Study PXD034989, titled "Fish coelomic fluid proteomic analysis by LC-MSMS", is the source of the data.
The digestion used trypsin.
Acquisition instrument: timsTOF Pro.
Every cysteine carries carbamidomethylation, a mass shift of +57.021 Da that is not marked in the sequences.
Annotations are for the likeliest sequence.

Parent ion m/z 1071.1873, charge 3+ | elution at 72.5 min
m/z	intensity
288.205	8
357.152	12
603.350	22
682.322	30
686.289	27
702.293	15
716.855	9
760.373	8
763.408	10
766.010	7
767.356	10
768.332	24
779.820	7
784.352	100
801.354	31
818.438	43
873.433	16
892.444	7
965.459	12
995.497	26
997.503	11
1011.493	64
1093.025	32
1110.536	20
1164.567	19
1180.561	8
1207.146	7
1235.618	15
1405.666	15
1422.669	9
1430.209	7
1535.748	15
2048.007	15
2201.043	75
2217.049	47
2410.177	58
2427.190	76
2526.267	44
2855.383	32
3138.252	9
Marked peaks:
288.205	y2
357.152	b3
603.350	y5
686.289	b6
767.356	b7-H2O
768.332	b7-NH3
818.438	y7
873.433	y16-H2O 2+
965.459	y8
995.497	b9
1180.561	y10
1422.669	y13
1535.748	y14
2217.049	y20
2410.177	y22-NH3
2427.190	y22
2526.267	y23
2855.383	y26
Putative IDs:
#1 NNQPTMVPIPNQNVEIGNASQM[Oxidation]SQSDIIR - 90%
Molecular formula: C132H219N41O48S2 | Calculated monoisotopic mass: 3210.5398 Da | Share of listed intensity explained: 49% | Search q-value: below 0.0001 | Neutral mass: 3210.540 Da